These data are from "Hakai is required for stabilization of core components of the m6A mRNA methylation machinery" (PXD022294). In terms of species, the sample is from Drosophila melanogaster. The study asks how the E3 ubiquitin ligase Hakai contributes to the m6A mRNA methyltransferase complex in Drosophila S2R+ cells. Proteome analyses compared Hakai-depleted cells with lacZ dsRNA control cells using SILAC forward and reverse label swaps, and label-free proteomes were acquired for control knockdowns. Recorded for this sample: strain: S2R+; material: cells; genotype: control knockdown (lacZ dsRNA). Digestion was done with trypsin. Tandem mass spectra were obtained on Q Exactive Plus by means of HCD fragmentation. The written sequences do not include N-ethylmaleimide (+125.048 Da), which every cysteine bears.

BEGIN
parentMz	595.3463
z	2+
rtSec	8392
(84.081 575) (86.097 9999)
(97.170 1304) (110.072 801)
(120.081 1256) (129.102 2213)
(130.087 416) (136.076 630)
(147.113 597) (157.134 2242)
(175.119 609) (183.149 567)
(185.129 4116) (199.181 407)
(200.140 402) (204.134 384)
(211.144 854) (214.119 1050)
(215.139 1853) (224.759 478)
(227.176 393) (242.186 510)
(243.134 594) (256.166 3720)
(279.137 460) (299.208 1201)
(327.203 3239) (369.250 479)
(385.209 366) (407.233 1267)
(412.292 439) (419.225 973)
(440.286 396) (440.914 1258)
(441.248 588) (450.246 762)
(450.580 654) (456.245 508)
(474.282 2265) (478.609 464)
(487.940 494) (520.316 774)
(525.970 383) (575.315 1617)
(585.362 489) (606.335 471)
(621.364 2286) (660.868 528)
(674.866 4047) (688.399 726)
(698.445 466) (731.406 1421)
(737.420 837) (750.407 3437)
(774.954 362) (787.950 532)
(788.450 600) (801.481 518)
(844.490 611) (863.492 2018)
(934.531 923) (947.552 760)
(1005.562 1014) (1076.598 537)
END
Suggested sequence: IAAAIETLKLM[Oxidation] [near certain]
Mods: oxidation on M11 | Molecular formula: C53H96N12O16S | Calculated mass: 1188.6788 Da | Share of listed intensity explained: 56% | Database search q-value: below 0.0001 | Observed mass: 1188.678 Da
Marked peaks: 279.14: y2, 407.23: y3, 520.32: y4, 621.36: y5, 750.41: y6, 863.49: y7, 934.53: y8, 1005.56: y9, 1076.60: y10, 185.13: b2, 256.17: b3, 327.20: b4, 440.29: b5, 215.14: y2-CH4SO, 157.13: a2, 299.21: a4, 412.29: a5, 214.12: internal-AAA, 242.19: internal-LK, 243.13: internal-IE, 385.21: internal-AAIE, 84.08: K-NH3 immonium, 86.10: L/I immonium